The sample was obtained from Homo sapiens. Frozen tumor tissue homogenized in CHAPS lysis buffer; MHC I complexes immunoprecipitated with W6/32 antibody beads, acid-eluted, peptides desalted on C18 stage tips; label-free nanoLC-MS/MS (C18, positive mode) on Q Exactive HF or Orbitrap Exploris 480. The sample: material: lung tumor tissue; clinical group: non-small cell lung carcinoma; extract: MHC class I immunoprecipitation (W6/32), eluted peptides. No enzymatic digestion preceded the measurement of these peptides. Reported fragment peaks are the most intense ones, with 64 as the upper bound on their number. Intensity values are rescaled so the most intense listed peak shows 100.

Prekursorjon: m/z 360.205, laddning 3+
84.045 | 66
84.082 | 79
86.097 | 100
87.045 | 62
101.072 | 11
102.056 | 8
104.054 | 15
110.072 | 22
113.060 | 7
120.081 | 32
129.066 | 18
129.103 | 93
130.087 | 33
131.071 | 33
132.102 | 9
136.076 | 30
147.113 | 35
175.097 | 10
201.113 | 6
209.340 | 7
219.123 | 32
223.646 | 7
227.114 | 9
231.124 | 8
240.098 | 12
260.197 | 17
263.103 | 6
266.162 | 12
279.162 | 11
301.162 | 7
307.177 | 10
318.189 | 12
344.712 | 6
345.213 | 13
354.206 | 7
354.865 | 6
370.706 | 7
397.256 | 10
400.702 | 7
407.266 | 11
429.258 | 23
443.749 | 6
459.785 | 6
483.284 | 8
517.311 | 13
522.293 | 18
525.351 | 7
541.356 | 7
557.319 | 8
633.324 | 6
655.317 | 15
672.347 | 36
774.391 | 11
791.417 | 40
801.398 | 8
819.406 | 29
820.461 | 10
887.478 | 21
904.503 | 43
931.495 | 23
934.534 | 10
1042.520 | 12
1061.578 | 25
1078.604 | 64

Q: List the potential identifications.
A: SRGKQDFLK (high, 99%)

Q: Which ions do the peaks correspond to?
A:
147.113 → y(1)
260.197 → y(2)
407.266 → y(3)
522.293 → y(4)
301.162 → b(3)
429.258 → b(4)
557.319 → b(5)
279.162 → b(5)(2+)
672.347 → b(6)
819.406 → b(7)
129.103 → y(1)-H2O
130.087 → y(1)-NH3
633.324 → y(5)-NH3
227.114 → b(2)-NH3
655.317 → b(6)-NH3
801.398 → b(7)-H2O
791.417 → a(7)
354.206 → parent-H2O(3+)
1078.604 → parent
84.045 → Q-NH3 immonium
84.082 → K-NH3 immonium
86.097 → L/I immonium
101.072 → Q immonium
120.081 → F immonium

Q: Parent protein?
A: RANBP2-like and GRIP domain-containing protein 1 (RGPD1, P0DJD0), residues 354 to 362 (other genes whose proteins hold it: 6).